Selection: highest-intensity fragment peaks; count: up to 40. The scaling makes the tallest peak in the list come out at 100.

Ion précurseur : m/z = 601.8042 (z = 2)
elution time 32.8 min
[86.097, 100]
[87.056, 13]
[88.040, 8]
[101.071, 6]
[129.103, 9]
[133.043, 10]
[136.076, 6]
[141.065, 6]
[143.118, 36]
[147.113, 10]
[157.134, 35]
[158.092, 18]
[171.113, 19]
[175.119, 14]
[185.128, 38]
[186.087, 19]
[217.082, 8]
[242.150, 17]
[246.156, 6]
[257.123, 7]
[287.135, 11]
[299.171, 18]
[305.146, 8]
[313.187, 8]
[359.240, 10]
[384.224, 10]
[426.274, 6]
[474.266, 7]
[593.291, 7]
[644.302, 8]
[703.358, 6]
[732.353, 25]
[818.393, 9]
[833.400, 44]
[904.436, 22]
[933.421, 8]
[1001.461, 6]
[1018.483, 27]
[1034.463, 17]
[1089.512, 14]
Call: SSVALTPGEDAR (0.65)
Precursor neutral mass: 1201.594 Da
Annotated peaks: Imm-L/I = 86.097; y1-NH3 = 158.092; y1 = 175.119; y6 = 644.302; Imm-D = 88.040; parent-NH3 2+ = 593.291; y2 = 246.156
Likely co-fragmented peptide: AVTDDDGAELAK/2 at m/z 602.79, with y1 = 147.113; b2 = 171.113; y7 = 703.358; y8 = 818.393; y9 = 933.421; y10 = 1034.463

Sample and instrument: Species sampled: Giardia lamblia ATCC 50803. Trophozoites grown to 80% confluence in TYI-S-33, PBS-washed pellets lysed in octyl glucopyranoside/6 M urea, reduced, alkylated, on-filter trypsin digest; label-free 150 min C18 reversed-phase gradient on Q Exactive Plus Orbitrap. Enzymatic digestion was performed using trypsin. Instrument and fragmentation method: Q Exactive Plus, HCD.